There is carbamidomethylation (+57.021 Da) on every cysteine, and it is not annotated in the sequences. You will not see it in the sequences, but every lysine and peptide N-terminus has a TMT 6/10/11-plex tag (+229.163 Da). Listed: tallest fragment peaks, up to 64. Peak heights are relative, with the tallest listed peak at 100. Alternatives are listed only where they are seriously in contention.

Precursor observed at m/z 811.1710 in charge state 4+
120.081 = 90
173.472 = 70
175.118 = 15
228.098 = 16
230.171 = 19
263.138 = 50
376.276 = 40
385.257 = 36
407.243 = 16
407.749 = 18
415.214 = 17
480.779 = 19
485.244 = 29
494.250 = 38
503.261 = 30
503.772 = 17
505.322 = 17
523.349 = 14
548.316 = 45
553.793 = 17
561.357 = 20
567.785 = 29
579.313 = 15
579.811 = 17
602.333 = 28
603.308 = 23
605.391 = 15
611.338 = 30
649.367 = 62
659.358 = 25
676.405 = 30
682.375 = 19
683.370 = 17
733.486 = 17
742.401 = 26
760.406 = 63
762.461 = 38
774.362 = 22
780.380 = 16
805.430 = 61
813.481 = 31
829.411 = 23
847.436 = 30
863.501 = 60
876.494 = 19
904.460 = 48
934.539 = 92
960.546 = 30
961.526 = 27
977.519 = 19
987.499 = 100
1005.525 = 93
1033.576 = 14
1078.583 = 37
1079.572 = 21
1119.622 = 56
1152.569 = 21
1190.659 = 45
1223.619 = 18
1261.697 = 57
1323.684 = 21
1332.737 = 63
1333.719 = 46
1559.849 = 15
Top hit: LSGDGTSGTFASGDTVNIAAANAATLTYPLR
Est. probability: 99%
Calculated mass: 3240.6465 Da; Error: +2.6 ppm; Backbone bonds with an ion: 20 of 30; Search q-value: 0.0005; Measured neutral mass: 3240.655 Da; Residues whose order the peaks leave open: L1-D4, S12-V16, N17-I18, N22-A23, P29-L30
Annotation: {"imm(F)": 120.081, "y1": 175.118, "intact tag": 230.171, "y3": 385.257, "y4": 548.316, "b4": 602.333, "y5": 649.367, "b5": 659.358, "b6-H2O": 742.401, "b6": 760.406, "y6": 762.461, "b7": 847.436, "y7": 863.501, "b8": 904.460, "y8": 934.539, "a9": 977.519, "b9-H2O": 987.499, "b9": 1005.525, "y10": 1119.622, "b10": 1152.569, "y11": 1190.659, "b11": 1223.619, "y12": 1261.697, "y13": 1332.737, "y15": 1559.849}

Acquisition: Taxonomy: Chlamydomonas reinhardtii. The study examines extracellular vesicles released by the green microalga Chlamydomonas reinhardtii at different growth stages and under nitrogen depletion. EV proteomes were compared across logarithmic growth, nitrogen depletion and plateau (stationary) stage cultures, each in triplicate. Sample details: material: extracellular vesicles from culture medium. Proteolysis: trypsin. For these measurements the instrument was Orbitrap Fusion and fragmentation was done by HCD.